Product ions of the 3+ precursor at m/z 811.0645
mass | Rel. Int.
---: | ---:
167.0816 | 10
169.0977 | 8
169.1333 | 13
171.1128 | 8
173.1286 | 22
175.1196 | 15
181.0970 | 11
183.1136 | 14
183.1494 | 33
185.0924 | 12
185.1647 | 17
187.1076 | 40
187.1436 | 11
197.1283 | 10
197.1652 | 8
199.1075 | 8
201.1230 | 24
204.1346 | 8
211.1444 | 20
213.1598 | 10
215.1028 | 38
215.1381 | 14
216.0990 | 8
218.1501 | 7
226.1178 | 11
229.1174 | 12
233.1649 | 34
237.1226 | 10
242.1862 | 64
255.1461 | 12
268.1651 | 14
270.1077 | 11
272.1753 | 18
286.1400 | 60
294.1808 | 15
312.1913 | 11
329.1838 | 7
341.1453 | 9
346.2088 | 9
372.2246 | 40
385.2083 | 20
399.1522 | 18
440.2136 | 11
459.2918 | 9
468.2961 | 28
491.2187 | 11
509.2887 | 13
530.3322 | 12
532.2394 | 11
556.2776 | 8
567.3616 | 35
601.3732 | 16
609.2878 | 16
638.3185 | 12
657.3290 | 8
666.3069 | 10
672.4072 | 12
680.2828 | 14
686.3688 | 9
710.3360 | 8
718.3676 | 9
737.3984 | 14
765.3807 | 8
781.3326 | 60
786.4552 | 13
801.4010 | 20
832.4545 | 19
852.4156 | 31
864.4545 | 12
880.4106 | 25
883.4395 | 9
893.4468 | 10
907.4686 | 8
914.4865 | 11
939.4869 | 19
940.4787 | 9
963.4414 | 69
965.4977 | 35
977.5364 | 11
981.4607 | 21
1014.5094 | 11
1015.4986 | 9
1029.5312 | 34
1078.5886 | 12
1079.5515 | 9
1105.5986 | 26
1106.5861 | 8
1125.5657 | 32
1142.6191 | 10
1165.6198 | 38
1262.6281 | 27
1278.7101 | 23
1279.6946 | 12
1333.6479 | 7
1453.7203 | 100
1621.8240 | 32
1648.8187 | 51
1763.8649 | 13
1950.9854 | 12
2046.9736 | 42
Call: (cam)-VLDPADDPFAAHWGAEDVPPVR [low] or VLD(cam)PADDPFAAHWGAEDVPPVR [very low]
Same sequence; the site is what is uncertain.
Measured neutral mass: 2430.172 Da
Interpreted peaks, assuming the first: 175.12 (y(1)); 468.30 (y(4)); 567.36 (y(5)); 939.49 (y(9)); 1125.57 (y(10)); 1262.63 (y(11)); 1333.65 (y(12)); 1648.82 (y(15)); 1763.86 (y(16)); 2046.97 (y(19)); 385.21 (b(3)); 880.41 (b(8)); 864.45 (y(8)-H2O); 242.19 (a(2)); 852.42 (a(8)); 294.18 (int. VPP); 399.15 (int. DPAD); 710.34 (int. PFAAHW)

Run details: Sample from Verticillium dahliae JR2. Conditions of this sample: strain: JR2; material: mycelium; medium: potato dextrose medium; time: 5 days growth; extract: GFP-Trap pull-down eluate. Proteins were subjected to digestion with trypsin. Instrument: Q Exactive HF. Where isotope peaks gave a fragment's charge, it was converted to its singly charged m/z.